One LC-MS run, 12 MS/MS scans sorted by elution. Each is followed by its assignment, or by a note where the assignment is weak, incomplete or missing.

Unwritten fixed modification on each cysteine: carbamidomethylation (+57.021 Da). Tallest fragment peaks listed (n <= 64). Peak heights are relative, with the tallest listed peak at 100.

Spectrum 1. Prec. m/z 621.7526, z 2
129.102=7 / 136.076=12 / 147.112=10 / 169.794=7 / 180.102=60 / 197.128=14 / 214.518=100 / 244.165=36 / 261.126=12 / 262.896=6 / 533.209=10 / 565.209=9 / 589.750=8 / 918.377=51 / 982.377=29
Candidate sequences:
#1 IM[+15.9949]GMM[+15.9949]CNEPK (0.55)
#2 IM[+15.9949]GM[+15.9949]MCNEPK (0.35)
The fragments leave the site open.
Marked peaks under the best match: y1 (147.112); y2 (244.165); y8 (982.377); y9²⁺ (565.209); b2 (261.126); y1-H2O (129.102); y8-CH4SO (918.377); y9-CH4SO²⁺ (533.209); b2-CH4SO (197.128); p-CH4SO²⁺ (589.750)

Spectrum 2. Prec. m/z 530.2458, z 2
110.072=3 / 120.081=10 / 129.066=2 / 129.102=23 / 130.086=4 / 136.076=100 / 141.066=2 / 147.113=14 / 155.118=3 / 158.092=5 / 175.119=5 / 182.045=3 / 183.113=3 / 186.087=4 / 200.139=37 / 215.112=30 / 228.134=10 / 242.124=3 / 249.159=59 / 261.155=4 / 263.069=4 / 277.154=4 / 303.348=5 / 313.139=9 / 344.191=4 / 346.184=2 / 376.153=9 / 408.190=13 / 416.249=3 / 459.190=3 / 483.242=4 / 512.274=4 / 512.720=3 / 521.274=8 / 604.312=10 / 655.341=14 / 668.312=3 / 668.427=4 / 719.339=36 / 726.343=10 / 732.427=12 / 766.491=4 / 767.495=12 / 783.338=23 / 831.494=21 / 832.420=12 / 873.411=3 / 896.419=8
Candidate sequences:
#1 YLDM[+15.9949]IM[+15.9949]NK (0.99)
Monoisotopic mass: 1058.4777 Da
Mass error: -0.6 ppm
Explained intensity: 59%
Residues whose order the peaks leave open: none
Marked peaks: y1 (147.113); y2 (261.155); y3 (408.190); y4 (521.274); y5 (668.312); y6 (783.338); y7 (896.419); b2 (277.154); y1-H2O (129.102); y1-NH3 (130.086); y3-CH4SO (344.191); y5-CH4SO (604.312); y6-CH4SO (719.339); y7-CH4SO (832.420); a2 (249.159); internal DM[+15.9949] (263.069); internal LDM[+15.9949] (376.153); imm. Y (136.076)

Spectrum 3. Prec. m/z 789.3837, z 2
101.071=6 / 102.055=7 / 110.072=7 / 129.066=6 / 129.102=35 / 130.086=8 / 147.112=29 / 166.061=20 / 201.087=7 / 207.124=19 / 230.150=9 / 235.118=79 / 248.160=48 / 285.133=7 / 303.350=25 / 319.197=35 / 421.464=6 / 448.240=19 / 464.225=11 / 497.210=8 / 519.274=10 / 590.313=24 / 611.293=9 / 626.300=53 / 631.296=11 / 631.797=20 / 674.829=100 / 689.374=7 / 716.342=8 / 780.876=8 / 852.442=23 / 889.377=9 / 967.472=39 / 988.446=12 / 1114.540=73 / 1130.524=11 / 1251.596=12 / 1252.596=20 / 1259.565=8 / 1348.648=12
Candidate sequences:
#1 GATPHFDYVAAEATK (0.99)
Monoisotopic mass: 1576.7522 Da
Mass error: +0.4 ppm
Explained intensity: 87%
Residues whose order the peaks leave open: G1-A2
Marked peaks: y1 (147.112); y2 (248.160); y3 (319.197); y4 (448.240); y5 (519.274); y6 (590.313); y7 (689.374); y8 (852.442); y9 (967.472); y10 (1114.540); y11 (1251.596); y11²⁺ (626.300); y12 (1348.648); y12²⁺ (674.829); b2 (129.066); b5 (464.225); b6 (611.293); b8 (889.377); b9 (988.446); b11 (1130.524); b12 (1259.565); y1-H2O (129.102); y1-NH3 (130.086); y2-H2O (230.150); a2 (101.071); p-NH3²⁺ (780.876); internal AE (201.087); internal PH-CO (207.124); internal PH (235.118); internal HF (285.133); internal PHFD (497.210); imm. E (102.055); imm. H (110.072)

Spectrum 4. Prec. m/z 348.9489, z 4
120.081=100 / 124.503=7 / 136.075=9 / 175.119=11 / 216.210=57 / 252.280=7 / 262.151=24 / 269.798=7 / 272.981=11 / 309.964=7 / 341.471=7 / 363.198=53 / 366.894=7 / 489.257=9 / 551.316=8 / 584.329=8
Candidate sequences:
#1 LHHTLPAFITSR (0.90)
Monoisotopic mass: 1391.7674 Da
Mass error: -0.6 ppm
Explained intensity: 62%
Residues whose order the peaks leave open: L1-T4, L5-I9
Marked peaks: y1 (175.119); y2 (262.151); y3 (363.198); b4 (489.257); b5-H2O (584.329); imm. F (120.081)

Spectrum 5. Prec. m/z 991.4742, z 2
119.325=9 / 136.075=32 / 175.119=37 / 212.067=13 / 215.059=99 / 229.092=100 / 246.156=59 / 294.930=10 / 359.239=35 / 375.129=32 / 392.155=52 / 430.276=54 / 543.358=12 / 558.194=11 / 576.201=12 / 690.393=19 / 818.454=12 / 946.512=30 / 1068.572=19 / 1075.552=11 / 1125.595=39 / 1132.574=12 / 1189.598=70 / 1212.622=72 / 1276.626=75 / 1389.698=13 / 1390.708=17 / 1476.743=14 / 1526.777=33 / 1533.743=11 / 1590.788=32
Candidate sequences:
#1 NNYGGSLSGGEQQM[+15.9949]LAIAR (0.99)
Monoisotopic mass: 1980.9323 Da
Mass error: +0.8 ppm
Explained intensity: 83%
Residues whose order the peaks leave open: none
Marked peaks: y1 (175.119); y2 (246.156); y3 (359.239); y4 (430.276); y5 (543.358); y6 (690.393); y7 (818.454); y8 (946.512); y9 (1075.552); y10 (1132.574); y11 (1189.598); y12 (1276.626); y13 (1389.698); y14 (1476.743); y16 (1590.788); b2 (229.092); b3 (392.155); y10-CH4SO (1068.572); y11-CH4SO (1125.595); y12-CH4SO (1212.622); b2-NH3 (212.067); b3-NH3 (375.129); b6-NH3 (576.201); imm. Y (136.075); y13+i (1390.708)

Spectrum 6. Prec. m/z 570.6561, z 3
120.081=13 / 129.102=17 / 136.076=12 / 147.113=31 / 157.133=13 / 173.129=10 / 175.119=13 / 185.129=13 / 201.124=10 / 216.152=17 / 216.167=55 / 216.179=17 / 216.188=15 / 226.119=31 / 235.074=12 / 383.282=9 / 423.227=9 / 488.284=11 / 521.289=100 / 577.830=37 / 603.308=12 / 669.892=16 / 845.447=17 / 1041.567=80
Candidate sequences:
#1 GSVQAILPVNKDEAIR (0.90)
Monoisotopic mass: 1708.9472 Da
Mass error: -0.4 ppm
Explained intensity: 62%
Residues whose order the peaks leave open: G1-Q4, A5-I6, P8-V9, N10-K11, E13-I15
Marked peaks: y1 (175.119); y4 (488.284); y5 (603.308); y7 (845.447); y7²⁺ (423.227); y9 (1041.567); y9²⁺ (521.289); y10²⁺ (577.830); y12²⁺ (669.892); b3-H2O (226.119); internal AI-CO (157.133); internal AI (185.129)

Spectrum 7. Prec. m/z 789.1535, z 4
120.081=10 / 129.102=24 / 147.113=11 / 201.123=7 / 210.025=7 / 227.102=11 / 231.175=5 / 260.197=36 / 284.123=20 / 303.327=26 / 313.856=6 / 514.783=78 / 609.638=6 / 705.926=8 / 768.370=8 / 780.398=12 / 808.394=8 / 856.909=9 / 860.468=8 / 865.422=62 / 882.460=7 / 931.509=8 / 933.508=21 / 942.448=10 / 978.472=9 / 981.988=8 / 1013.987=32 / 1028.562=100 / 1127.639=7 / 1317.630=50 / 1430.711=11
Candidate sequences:
#1 DIAM[+15.9949]HIAAM[+15.9949]KPQYLNPEAVPADVIEKEK (0.90)
Monoisotopic mass: 3152.5886 Da
Mass error: -1.2 ppm
Explained intensity: 67%
Residues whose order the peaks leave open: D1-A7, A8-L14, D22-E27
Marked peaks: y1 (147.113); y7 (860.468); y8 (931.509); y9 (1028.562); y9²⁺ (514.783); y10 (1127.639); b7 (768.370); b14²⁺ (808.394); b15²⁺ (865.422); b16³⁺ (609.638); b17²⁺ (978.472); b18²⁺ (1013.987); y1-H2O (129.102); b15-NH3²⁺ (856.909); b26-H2O²⁺ (1430.711); a2 (201.123); internal PE (227.102); internal PAD (284.123)

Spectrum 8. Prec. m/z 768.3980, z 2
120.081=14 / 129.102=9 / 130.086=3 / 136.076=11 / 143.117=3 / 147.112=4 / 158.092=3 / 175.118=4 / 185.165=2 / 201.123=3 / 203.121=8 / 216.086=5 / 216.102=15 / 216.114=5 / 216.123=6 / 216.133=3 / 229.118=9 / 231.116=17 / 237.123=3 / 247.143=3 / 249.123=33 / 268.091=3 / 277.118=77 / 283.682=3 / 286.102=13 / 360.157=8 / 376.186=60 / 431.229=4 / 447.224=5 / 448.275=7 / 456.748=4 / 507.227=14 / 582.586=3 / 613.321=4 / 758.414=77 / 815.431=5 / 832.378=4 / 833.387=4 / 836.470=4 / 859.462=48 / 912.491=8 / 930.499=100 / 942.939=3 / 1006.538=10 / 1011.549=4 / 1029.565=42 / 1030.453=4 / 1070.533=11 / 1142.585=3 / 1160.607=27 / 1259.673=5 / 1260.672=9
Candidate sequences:
#1 FEVMVATPTLSNAR (0.99)
Monoisotopic mass: 1534.7814 Da
Mass error: +0.1 ppm
Explained intensity: 77%
Residues whose order the peaks leave open: F1-E2, P8-A13
Marked peaks: y1 (175.118); y7 (758.414); y8 (859.462); y9 (930.499); y10 (1029.565); y11 (1160.607); y12 (1259.673); b2 (277.118); b3 (376.186); b4 (507.227); y1-NH3 (158.092); y9-H2O (912.491); y9-H2O²⁺ (456.748); y10-H2O (1011.549); a2 (249.123); internal LS (201.123); internal VM-CO (203.121); internal EV (229.118); internal VM (231.116); internal EVM (360.157); imm. F (120.081)

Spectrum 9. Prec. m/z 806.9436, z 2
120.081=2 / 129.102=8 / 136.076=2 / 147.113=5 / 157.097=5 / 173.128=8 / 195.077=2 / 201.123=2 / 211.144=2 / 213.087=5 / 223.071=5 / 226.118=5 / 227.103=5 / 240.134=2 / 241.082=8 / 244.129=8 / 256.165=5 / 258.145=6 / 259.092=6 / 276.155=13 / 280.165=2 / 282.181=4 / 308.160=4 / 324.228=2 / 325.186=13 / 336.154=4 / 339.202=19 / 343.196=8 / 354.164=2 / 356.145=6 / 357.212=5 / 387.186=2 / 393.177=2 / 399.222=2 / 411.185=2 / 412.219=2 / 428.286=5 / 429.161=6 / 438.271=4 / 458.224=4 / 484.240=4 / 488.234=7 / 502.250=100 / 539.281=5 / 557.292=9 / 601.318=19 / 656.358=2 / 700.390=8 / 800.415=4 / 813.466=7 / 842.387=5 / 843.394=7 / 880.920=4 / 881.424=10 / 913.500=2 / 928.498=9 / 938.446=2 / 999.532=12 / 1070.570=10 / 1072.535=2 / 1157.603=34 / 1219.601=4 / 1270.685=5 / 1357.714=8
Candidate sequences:
#1 VGVSISAADIVVPEEK (0.99)
Monoisotopic mass: 1611.8720 Da
Mass error: +0.4 ppm
Explained intensity: 72%
Residues whose order the peaks leave open: V1-G2, P13-E14
Marked peaks: y1 (147.113); y2 (276.155); y4 (502.250); y5 (601.318); y6 (700.390); y7 (813.466); y8 (928.498); y9 (999.532); y10 (1070.570); y11 (1157.603); y12 (1270.685); y13 (1357.714); b2 (157.097); b3 (256.165); b4 (343.196); b9 (800.415); b10 (913.500); y2-H2O (258.145); y3-H2O (387.186); y4-H2O (484.240); b4-H2O (325.186); b5-H2O (438.271); a2 (129.102); internal SI-CO (173.128); internal SI (201.123); internal GVS-H2O (226.118); internal PE (227.103); internal EE-H2O (241.082); internal GVS (244.129); internal EE (259.092); internal PEE (356.145); internal GVSI (357.212); internal ADIV (399.222)

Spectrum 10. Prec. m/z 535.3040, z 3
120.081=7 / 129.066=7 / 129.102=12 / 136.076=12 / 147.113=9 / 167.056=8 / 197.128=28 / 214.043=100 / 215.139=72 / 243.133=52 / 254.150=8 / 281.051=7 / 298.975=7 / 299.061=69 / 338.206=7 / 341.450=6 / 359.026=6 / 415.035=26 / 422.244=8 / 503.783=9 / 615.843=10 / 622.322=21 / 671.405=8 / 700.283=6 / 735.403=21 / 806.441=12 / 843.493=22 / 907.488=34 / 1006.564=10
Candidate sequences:
#1 ELIEIVTAIEAM[+15.9949]KK (0.99)
Monoisotopic mass: 1602.8902 Da
Mass error: -0.0 ppm
Explained intensity: 51%
Residues whose order the peaks leave open: E1-L2, I3-I5, E10-A11, M12-K13
Marked peaks: y1 (147.113); y3 (422.244); y5 (622.322); y6 (735.403); y7 (806.441); y8 (907.488); y9 (1006.564); y9²⁺ (503.783); b2 (243.133); y1-H2O (129.102); y6-CH4SO (671.405); y8-CH4SO (843.493); y11-H2O²⁺ (615.843); b3-H2O (338.206); a2 (215.139)

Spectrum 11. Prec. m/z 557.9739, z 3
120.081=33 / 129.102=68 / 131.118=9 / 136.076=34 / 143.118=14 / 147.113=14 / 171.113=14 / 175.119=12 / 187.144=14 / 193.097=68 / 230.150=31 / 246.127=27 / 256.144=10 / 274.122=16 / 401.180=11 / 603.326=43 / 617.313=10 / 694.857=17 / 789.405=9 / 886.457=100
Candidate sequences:
#1 GLLCITKPWPSMIR (0.90)
Monoisotopic mass: 1670.9000 Da
Mass error: -0.1 ppm
Explained intensity: 38%
Residues whose order the peaks leave open: G1-L2, C4-K7, P10-I13
Marked peaks: y1 (175.119); y5 (603.326); y6 (789.405); y7 (886.457); y11²⁺ (694.857); b2 (171.113); a2 (143.118)

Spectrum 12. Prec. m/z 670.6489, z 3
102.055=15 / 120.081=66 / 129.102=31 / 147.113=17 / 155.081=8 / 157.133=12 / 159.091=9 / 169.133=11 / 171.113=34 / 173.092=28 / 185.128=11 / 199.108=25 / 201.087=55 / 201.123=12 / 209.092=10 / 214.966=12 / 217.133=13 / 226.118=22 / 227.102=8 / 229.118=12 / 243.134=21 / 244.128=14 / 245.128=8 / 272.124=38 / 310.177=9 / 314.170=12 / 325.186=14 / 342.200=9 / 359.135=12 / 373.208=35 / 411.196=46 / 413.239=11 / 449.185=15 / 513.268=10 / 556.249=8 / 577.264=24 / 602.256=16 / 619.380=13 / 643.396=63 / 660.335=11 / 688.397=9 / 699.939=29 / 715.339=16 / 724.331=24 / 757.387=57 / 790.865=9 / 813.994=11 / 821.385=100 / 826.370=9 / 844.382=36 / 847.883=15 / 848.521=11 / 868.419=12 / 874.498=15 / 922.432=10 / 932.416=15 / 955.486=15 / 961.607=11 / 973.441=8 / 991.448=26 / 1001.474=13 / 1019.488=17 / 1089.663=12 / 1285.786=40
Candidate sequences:
#1 DKWGDIEFPTPFGM[+15.9949]PEK (0.99)
Monoisotopic mass: 2008.9241 Da
Mass error: +0.4 ppm
Explained intensity: 63%
Residues whose order the peaks leave open: D1-K2, G4-D5, G13-M14, P15-E16
Marked peaks: y1 (147.113); y3 (373.208); y5 (577.264); y6 (724.331); y7 (821.385); y7²⁺ (411.196); y8 (922.432); y9 (1019.488); y14²⁺ (790.865); b2 (244.128); b5 (602.256); b6 (715.339); b7 (844.382); b8 (991.448); b16²⁺ (932.416); y1-H2O (129.102); y5-CH4SO (513.268); y6-CH4SO (660.335); y7-CH4SO (757.387); y9-CH4SO (955.486); y9-H2O (1001.474); b2-H2O (226.118); b2-NH3 (227.102); b7-H2O (826.370); b8-H2O (973.441); internal PT-CO (171.113); internal PT (199.108); internal DI-CO (201.123); internal FP-CO (217.133); internal DI (229.118); internal IE (243.134); internal FP (245.128); internal WGD (359.135); internal PFGM[+15.9949] (449.185); imm. E (102.055); imm. F (120.081); imm. W (159.091)

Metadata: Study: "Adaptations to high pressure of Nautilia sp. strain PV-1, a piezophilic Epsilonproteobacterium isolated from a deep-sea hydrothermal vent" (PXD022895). The origin of the sample is Nautilia sp. PV-1. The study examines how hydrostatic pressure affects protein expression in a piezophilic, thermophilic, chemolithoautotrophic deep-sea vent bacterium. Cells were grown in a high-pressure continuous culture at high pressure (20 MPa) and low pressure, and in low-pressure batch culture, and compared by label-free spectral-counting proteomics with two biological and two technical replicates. Conditions of this sample: strain: PV-1; material: cells; genome: NZ_CP026530. The peptides come from proteins digested with trypsin. The peptides were measured on Q Exactive HF.